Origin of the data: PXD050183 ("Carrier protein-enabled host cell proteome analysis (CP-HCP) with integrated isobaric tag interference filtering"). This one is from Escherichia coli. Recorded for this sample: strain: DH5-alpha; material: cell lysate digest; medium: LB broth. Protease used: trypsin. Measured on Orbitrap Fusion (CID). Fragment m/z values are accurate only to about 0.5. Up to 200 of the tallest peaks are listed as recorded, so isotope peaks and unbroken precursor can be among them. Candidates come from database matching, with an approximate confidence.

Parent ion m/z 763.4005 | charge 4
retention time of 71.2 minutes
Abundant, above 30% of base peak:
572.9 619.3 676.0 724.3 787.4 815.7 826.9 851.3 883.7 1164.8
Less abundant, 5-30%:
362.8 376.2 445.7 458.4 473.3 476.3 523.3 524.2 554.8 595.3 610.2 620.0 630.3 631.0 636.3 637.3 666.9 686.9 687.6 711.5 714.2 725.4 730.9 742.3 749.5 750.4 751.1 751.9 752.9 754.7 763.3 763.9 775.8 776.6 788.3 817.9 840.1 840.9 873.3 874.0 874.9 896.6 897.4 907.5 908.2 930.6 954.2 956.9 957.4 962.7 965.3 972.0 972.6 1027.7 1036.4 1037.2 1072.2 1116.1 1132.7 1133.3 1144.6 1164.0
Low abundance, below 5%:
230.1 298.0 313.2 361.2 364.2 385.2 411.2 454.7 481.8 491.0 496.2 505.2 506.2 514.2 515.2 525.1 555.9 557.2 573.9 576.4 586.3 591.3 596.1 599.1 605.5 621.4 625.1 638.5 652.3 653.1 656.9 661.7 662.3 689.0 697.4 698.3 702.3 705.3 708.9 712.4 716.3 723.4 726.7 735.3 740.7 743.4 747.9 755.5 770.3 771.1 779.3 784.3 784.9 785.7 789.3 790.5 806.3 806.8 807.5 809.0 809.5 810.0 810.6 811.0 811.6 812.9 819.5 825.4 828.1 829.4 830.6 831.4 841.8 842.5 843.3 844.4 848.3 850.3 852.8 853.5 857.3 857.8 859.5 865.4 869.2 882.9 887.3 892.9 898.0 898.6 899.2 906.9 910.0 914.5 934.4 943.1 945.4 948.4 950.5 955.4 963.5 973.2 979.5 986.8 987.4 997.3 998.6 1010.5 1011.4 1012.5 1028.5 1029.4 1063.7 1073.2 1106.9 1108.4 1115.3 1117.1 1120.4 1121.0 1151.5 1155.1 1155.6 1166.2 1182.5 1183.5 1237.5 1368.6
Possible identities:
* (tmt)-LDHEPSAEEIAEQLDK(tmt)PVDDVSR 99%
Mods: a TMT 6/10/11-plex tag on the N-terminus and a TMT 6/10/11-plex tag on K16
Chemical formula: C125[13C]8H214N32[15N]2O47
Monoisotopic mass: 3049.5610 Da
Matched intensity: 46%
Bonds covered: 18 of 22
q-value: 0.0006
Order not shown by the fragments: L1-H3, P17-V18, S22-R23
Assignments: y3 (361.2) | b4²⁺ (362.8) | y4 (476.3) | b8²⁺ (554.8) | y8²⁺ (572.9) | y5 (591.3) | b3 (595.3) | b3 isotope (596.1) | b9²⁺ (619.3) | y9²⁺ (630.3) | b10²⁺ (676.0) | y10²⁺ (686.9) | b11²⁺ (711.5) | b4 (724.3) | b4 isotope (725.4) | y11²⁺ (751.1) | y19³⁺ (776.6) | y7 (787.4) | y7 isotope (788.3) | y12²⁺ (815.7) | b13²⁺ (840.1) | y13²⁺ (851.3) | b14²⁺ (896.6) | y14²⁺ (907.5) | b21³⁺ (930.6) | b15²⁺ (954.2) | y15²⁺ (972.0) | b7 (979.5) | y16²⁺ (1036.4) | y17²⁺ (1072.2) | b8 (1108.4) | y18²⁺ (1116.1) | y8 (1144.6) | y19²⁺ (1164.0) | b9 (1237.5)